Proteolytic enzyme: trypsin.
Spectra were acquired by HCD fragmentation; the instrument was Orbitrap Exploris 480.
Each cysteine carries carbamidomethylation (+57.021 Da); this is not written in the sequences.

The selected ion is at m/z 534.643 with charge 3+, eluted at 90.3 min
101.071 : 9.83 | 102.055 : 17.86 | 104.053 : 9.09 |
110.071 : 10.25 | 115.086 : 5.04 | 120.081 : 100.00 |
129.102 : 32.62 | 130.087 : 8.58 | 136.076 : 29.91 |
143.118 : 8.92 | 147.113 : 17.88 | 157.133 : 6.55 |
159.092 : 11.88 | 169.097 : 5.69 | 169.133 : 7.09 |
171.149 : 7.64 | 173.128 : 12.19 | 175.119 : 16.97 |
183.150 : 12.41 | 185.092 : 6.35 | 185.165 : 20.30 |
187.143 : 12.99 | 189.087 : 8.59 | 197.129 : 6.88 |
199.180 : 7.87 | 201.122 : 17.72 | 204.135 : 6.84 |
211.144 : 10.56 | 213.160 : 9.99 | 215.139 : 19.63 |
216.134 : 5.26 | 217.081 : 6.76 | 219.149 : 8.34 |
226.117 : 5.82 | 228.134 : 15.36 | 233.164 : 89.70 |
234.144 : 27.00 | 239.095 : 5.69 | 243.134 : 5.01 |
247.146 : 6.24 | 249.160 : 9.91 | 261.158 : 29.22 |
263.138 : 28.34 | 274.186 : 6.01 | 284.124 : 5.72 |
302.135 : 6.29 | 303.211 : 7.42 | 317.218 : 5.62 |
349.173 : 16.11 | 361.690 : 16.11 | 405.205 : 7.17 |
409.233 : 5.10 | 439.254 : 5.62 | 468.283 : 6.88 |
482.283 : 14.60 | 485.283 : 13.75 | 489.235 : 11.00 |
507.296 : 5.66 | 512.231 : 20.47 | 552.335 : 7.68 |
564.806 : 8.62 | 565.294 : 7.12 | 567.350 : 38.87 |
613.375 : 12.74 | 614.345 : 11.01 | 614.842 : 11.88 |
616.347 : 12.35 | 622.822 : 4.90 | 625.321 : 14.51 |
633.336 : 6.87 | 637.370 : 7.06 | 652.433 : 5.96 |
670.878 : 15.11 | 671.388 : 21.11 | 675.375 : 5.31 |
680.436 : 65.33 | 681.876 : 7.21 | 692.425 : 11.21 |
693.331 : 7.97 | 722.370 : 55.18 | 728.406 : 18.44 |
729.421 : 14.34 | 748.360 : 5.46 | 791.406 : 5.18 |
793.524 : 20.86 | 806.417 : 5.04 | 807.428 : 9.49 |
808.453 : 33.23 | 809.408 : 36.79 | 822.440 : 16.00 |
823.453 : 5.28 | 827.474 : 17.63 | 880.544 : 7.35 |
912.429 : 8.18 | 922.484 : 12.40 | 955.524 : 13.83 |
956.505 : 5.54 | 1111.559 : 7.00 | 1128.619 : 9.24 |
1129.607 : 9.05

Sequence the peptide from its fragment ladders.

The precursor has m/z 534.643 and charge 3+, which gives a neutral mass of 1600.907 Da.

Reading from the C-terminal end, the y series starts at water plus a proton (19.018):
y1 147.113: +128.095 = K
y2 234.144: +87.031 = S
y3 349.173: +115.029 = D
y4 512.231: +163.058 = Y
y5 625.321: +113.090 = L/I
y6 722.370: +97.049 = P
y7 809.408: +87.038 = S
y8 922.484: +113.076 = L/I
End of the y ladder to MH+: 679.43 = a gap, not read here

b ions read from the N-terminal end; the starting point is a proton (1.007):
b ion 468.283: +467.276 = a gap, not read here
b ion 567.350: +99.067 = V
b ion 680.436: +113.086 = L/I
b ion 793.524: +113.088 = L/I
b ion 880.544: +87.020 = S

That gives <467.276>VLLSPLYDSK; these steps do not settle the rest. L stands for leucine or isoleucine, which have the same mass.

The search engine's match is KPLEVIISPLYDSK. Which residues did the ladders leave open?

467.276: KPLE, 467.274 by calculation
Whole peptide: calculated 1600.908 Da, measured 1600.907.

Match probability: 99%
Fragment assignments:
Imm-E 102.055
y1-H2O 129.102
y1-NH3 130.087
Imm-Y 136.076
y1 147.113
y2-H2O 216.134
y2 234.144
y3 349.173
y6++ 361.690
y7++ 405.205
int. PLEV 439.254
b4 468.283
int. PLYD 489.235
y4 512.231
int. PLEVI 552.335
b5 567.350
y5 625.321
b6 680.436
y6 722.370
b13++ 728.406
y7-H2O 791.406
b7 793.524
y7 809.408
b8 880.544
y8 922.484
Another precursor seems to contribute: FIIVDSVVDKPNVR (3+), giving y1 175.119, b2 261.158, y2 274.186, y4 485.283, y5 613.375, b6 675.375, y7 827.474